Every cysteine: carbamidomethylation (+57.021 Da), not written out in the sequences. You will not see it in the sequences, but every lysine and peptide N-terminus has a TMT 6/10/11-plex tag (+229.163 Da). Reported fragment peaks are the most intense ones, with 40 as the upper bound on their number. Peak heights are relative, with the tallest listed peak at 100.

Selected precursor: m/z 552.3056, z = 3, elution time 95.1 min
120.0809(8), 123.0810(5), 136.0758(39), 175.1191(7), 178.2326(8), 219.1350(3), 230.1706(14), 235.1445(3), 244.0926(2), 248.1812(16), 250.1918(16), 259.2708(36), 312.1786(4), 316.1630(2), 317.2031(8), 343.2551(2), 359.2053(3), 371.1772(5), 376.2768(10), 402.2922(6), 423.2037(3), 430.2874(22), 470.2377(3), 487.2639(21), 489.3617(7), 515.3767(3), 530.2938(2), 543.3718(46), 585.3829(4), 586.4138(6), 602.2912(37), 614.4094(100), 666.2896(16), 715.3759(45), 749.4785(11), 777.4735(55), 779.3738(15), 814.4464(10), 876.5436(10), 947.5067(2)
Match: SILAYVLDQTM[Oxidation]R
Probability correct: 0.99
Modified residues: oxidation on M11
Backbone bonds with an ion: 9 of 11
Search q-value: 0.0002
Source protein: Valine--tRNA ligase (valS, Q05873)
Taxon: Bacillus subtilis
Measured neutral mass: 1653.895 Da
Peak identities:
mz,ion
614.41,b4
777.47,b5
543.37,b3
715.38,y6-CH4SO
136.08,imm Y
602.29,y5-CH4SO
430.29,b2
487.26,y4-CH4SO
666.29,y5
779.37,y6
230.17,cleaved tag
749.48,a5
814.45,y7-CH4SO
876.54,b6
317.20,b1
175.12,y1
586.41,a4
402.29,a2
423.20,y3
515.38,a3
359.21,y3-CH4SO
244.09,internal DQ

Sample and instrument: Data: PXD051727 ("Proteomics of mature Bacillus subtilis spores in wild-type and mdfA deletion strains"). Organism of origin: Bacillus subtilis PY79. The sample: strain: PY79; material: mature spores; extract: high pH reversed-phase peptide fraction; fraction: 7. The enzyme used for digestion was trypsin. Acquired on Orbitrap Fusion.